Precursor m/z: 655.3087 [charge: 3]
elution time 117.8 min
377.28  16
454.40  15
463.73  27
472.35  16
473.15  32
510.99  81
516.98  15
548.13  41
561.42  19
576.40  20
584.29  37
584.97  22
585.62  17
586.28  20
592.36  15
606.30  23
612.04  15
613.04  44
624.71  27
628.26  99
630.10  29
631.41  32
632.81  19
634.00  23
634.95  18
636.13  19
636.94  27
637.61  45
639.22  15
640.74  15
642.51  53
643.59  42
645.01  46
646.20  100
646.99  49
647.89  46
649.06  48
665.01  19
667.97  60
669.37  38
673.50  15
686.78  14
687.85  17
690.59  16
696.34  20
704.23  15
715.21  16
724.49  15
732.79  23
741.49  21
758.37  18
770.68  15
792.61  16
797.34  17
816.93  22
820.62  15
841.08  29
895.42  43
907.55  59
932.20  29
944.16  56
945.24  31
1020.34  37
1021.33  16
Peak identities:
| m/z | ion |
|---|---|
| 944.16 | y7 |
| 586.28 | y9++ |
| 630.10 | b4 |
| 1020.34 | b7 |
| 510.99 | b7++ |
| 584.29 | b8++ |
| 895.42 | b13++ |
| 473.15 | a3 or y7++ |
| 667.97 | y5 or y10++ |
| 945.24 | y7 iso1 |
| 1021.33 | b7 iso1 |
Best candidate: (tmt)-SALEYNIFEGM(ox)EC(cam)R 0.99
Modifications: a TMT 6/10/11-plex tag on the N-terminus, oxidation on M11 and carbamidomethylation on C13; Calculated monoisotopic mass: 1962.9018 Da; Matched intensity: 23%; Bonds covered: 5 of 13; Termini: one end was not made by the enzyme

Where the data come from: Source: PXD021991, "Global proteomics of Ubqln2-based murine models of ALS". The study covers Homo sapiens and Mus musculus. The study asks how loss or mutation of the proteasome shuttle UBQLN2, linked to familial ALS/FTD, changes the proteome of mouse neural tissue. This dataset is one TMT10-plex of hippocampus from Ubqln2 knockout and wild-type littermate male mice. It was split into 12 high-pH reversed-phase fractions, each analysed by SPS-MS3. Sample details: material: hippocampus; tmt channels: Ubqln2 knockout and wild type littermates mixed; method: TMT10-plex SPS-MS3, Orbitrap Fusion; fraction: 6. Protease used: trypsin. Spectra were acquired by CID fragmentation. Low-resolution MS/MS; allow 0.5 m/z on fragment masses.